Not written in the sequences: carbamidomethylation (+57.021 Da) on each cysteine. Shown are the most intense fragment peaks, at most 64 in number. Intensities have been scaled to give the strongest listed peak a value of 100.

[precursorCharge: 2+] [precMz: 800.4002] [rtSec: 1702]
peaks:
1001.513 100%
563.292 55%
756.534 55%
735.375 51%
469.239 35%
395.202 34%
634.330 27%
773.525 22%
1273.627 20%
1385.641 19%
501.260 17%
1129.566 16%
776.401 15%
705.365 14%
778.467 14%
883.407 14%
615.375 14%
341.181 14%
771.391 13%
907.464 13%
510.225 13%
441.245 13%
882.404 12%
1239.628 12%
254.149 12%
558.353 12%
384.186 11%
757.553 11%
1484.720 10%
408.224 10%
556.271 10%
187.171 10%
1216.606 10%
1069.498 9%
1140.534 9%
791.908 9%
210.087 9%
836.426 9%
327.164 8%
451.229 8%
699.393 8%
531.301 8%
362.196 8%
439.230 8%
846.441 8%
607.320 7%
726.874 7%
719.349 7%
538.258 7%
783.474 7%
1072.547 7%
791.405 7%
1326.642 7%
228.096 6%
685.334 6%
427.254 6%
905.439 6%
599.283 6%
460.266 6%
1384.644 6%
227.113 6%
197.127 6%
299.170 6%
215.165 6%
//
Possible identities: {"[+43.0058]-SPVGSGAPQAAAPAPAAH": "near certain, 99%"}
Precursor mass error: +3.6 ppm
Intensity explained: 55%
Backbone bonds with an ion: 13 of 17
Source protein: Y-box-binding protein 3 (YBX3, P16989)
Protein positions: 34-51
Taxon: Homo sapiens
Observed mass: 1598.786 Da
Matched peaks: 197.13 (internal PV); 210.09 (b2-H2O); 227.11 (y2); 228.10 (b2); 254.15 (internal PVG); 299.17 (a3); 327.16 (b3); 341.18 (internal PVGS); 384.19 (b4); 395.20 (y4); 408.22 (internal PAPAA); 439.23 (internal PQAAA); 469.24 (internal PVGSGA); 501.26 (y11²⁺); 510.23 (b6-H2O); 563.29 (y6); 599.28 (b7); 634.33 (y7); 705.37 (y8); 735.38 (y17²⁺); 776.40 (y9); 1001.51 (y11); 1072.55 (y12); 1129.57 (y13); 1216.61 (y14); 1273.63 (y15)

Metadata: The analysed material came from Homo sapiens. Recorded for this sample: strain: BT-474; material: cultured breast cancer cells; extract: full proteome, hydrophilic strong anion exchange fractionation; fraction: 4. Fragmentation = HCD.